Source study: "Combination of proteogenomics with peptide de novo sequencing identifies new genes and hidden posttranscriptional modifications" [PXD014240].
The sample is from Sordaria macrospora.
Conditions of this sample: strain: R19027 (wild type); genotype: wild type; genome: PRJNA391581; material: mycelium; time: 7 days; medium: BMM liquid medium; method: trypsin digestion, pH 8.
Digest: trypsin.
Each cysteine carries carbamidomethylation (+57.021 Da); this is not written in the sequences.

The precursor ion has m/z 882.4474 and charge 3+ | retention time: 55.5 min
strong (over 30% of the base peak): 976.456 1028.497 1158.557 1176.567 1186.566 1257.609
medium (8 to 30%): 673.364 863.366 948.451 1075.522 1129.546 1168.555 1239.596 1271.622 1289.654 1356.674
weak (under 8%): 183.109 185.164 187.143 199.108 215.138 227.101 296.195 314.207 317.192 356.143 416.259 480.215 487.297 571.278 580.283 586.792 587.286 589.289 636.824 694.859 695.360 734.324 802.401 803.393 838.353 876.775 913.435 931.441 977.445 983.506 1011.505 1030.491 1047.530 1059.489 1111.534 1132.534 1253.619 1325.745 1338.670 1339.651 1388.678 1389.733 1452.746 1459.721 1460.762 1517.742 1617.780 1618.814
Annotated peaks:
317.192  y(3) +AAR
416.259  y(4) +V
487.297  y(5) +A
673.364  y(7) +GE
802.401  y(8) +E
931.441  y(9) +E
1028.497  y(10) +P
1129.546  y(11) +T
1186.566  y(12) +G
1257.609  y(13) +A
1356.674  y(14) +V
587.286  b(5)
734.324  b(6) +M[+15.9949]
863.366  b(7) +E
976.456  b(8) +I
1075.522  b(9) +V
1176.567  b(10) +T
1289.654  b(11) +L
694.859  b(12)++ +V
913.435  y(9)-H2O
1111.534  y(11)-H2O
1168.555  y(12)-H2O
1239.596  y(13)-H2O
1338.670  y(14)-H2O
1339.651  y(14)-NH3
1452.746  y(15)-NH3
480.215  b(8)-NH3++
1158.557  b(10)-H2O
580.283  b(10)-NH3++
1271.622  b(11)-H2O
636.824  b(11)-NH3++
948.451  a(8)
1047.530  a(9)
876.775  p-NH3+++
187.143  internal TL-CO
199.108  internal TP
215.138  internal TL
227.101  internal PE
296.195  internal IVT-H2O
314.207  internal IVT
356.143  internal PEE
Best match: RSNTQM[+15.9949]EIVTLVAGTPEEGEAVAAR [confident]
PTMs: oxidation on M6; Calculated monoisotopic mass: 2644.3126 Da; Mass error: +2.9 ppm; Matched intensity: 91%; Cleavages seen: 17 of 24; Protein: Uncharacterized protein (SMACR_01546, A0A8S9A0V1); Residues: 246-270; Taxon: Sordaria macrospora